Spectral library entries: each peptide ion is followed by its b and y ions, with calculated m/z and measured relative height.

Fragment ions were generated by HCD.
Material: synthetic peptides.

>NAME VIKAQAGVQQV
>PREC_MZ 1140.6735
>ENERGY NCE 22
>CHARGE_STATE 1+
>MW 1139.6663
mass/charge    INTENSITY      Annotation
1041.605       8              y10
1023.595       73             b10
928.521        34             y9
895.536        64             b9
800.426        27             y8
767.477        100            b8
729.389        21             y7
668.409        13             b7
611.388        39             b6
601.330        14             y6
540.350        26             b5

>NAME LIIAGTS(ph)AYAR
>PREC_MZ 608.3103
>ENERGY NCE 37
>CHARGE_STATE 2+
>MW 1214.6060
mass/charge    INTENSITY      Annotation
989.445        7              y9
876.361        20             y8
805.324        13             y7
480.257        17             y4
409.219        14             y3
340.259        10             b3
246.156        11             y2
227.175        100            b2
175.119        45             y1

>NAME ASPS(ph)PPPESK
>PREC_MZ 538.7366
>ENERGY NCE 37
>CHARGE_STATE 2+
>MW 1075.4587
mass/charge    INTENSITY      Annotation
821.344        3              y7
654.346        100            y6
557.293        73             y5
460.240        19             y4
459.702        38             y8^2
363.187        3              y3
327.676        14             y6^2
279.150        3              y5^2
234.145        36             y2
159.076        11             b2
147.113        17             y1

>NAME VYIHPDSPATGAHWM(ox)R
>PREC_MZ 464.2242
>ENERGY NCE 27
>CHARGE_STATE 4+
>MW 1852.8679
mass/charge    INTENSITY      Annotation
1129.521       2              y10
1042.489       5              y9
874.399        5              y7
812.394        2              b7
773.351        6              y6
739.833        7              y13^2
671.304        100            y12^2
645.293        5              y4
622.777        6              y11^2
585.607        67             y15^3
565.264        20             y10^2
531.253        13             y14^3
521.748        14             y9^2
513.282        2              b4
508.234        8              y3
493.558        44             y13^3
473.222        4              y8^2
447.872        12             y12^3
437.703        5              y7^2
387.179        3              y6^2
348.168        3              y9^3
323.150        8              y4^2
263.139        7              b2
175.119        1              y1